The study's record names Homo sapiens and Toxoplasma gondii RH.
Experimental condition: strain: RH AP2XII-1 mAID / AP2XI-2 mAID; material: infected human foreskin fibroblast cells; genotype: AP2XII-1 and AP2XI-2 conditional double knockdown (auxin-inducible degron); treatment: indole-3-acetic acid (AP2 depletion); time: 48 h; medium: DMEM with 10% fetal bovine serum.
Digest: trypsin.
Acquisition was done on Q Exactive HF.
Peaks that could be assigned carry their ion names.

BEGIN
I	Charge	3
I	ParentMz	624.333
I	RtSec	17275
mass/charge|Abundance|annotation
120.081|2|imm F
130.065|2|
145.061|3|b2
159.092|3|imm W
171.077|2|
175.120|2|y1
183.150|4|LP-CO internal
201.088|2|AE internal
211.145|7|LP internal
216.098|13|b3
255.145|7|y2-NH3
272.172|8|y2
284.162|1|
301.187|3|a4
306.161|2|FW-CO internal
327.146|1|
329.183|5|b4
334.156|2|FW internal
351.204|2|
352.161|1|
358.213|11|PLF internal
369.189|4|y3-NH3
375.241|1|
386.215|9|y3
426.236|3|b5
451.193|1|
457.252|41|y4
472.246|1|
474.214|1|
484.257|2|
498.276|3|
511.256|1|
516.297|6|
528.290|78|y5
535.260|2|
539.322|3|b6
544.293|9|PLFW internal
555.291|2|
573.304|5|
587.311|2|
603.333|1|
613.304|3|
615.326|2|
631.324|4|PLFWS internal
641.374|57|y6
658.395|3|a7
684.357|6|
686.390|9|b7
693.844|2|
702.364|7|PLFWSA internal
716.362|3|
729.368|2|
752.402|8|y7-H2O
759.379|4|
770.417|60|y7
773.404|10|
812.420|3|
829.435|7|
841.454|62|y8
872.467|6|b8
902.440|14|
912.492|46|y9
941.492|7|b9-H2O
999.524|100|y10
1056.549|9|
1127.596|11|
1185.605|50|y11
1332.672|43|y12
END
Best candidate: SGALPLFWSAAELAANPR (prob. 0.99)
Mods: none
Elemental formula: C86H131N23O24
Species: Toxoplasma gondii
Neutral mass: 1869.977 Da
Order not shown by the fragments: S1-G2